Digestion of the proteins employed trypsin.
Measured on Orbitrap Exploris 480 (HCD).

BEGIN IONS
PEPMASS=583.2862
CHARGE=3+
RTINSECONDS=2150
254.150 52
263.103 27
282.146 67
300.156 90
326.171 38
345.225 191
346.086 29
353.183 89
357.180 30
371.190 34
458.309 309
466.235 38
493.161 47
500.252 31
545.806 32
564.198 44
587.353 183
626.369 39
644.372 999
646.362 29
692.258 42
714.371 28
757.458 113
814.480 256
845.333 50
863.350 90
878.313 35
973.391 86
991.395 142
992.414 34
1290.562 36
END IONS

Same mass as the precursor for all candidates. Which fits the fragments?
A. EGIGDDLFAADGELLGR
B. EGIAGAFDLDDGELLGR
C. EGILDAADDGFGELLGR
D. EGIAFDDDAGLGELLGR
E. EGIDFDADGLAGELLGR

The answer is D, EGIAFDDDAGLGELLGR. Series b and y, matched ions: 7 for A, 7 for B, 6 for C, 11 for D and 7 for E.

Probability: 0.99
Peaks accounted for: 263.103 (internal-FD); 282.146 (b3-H2O); 300.156 (b3); 345.225 (y3); 353.183 (b4-H2O); 357.180 (internal-DAGL); 371.190 (b4); 458.309 (y4); 493.161 (internal-FDDD); 500.252 (b5-H2O); 587.353 (y5); 626.369 (y6-H2O); 644.372 (y6); 757.458 (y7); 814.480 (y8); 845.333 (b8-H2O); 863.350 (b8); 973.391 (b10-H2O); 991.395 (b10); 1290.562 (b13)